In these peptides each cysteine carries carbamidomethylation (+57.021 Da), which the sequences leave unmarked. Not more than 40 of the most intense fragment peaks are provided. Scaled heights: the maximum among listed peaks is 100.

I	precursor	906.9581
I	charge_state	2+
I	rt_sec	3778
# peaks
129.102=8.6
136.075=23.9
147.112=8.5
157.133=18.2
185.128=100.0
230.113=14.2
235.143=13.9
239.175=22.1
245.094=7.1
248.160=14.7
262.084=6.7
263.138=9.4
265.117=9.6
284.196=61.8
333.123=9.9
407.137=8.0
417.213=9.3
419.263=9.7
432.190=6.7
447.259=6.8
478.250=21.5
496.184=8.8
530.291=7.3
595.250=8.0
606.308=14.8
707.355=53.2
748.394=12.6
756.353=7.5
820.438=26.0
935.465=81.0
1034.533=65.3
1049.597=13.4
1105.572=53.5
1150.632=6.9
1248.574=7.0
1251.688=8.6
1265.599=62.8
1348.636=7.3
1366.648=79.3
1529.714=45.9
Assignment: IAVYTCAVDITQTETK (confidence 99%)
Modified residues: only the fixed ones; Calculated mass: 1811.8975 Da; Mass error: +2.3 ppm; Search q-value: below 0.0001; Protein match: T-complex protein 1 subunit theta (100116313, A0A7M7J578); Taxon: Nasonia vitripennis; Order taken from the database: I1-A2, T13-E14
Peak labels: 129.102 is y1-H2O | 136.075 is imm(Y) | 147.112 is y1 | 157.133 is a2 | 185.128 is b2 | 230.113 is internal TQ | 235.143 is internal VY-CO | 248.160 is y2 | 262.084 is internal TC | 263.138 is internal VY | 265.117 is internal YT | 284.196 is b3 | 333.123 is internal TCA | 419.263 is a4 | 432.190 is internal TCAV | 447.259 is b4 | 478.250 is y4 | 496.184 is internal YTCA | 530.291 is b5-H2O | 606.308 is y5 | 707.355 is y6 | 756.353 is y13-H2O++ | 820.438 is y7 | 935.465 is y8 | 1034.533 is y9 | 1105.572 is y10 | 1248.574 is y11-NH3 | 1265.599 is y11 | 1348.636 is y12-H2O | 1366.648 is y12 | 1529.714 is y13

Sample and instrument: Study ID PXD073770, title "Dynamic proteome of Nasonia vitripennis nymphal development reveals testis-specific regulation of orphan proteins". Sample: Nasonia vitripennis. The sample was digested using trypsin. Acquisition was done on Q Exactive HF.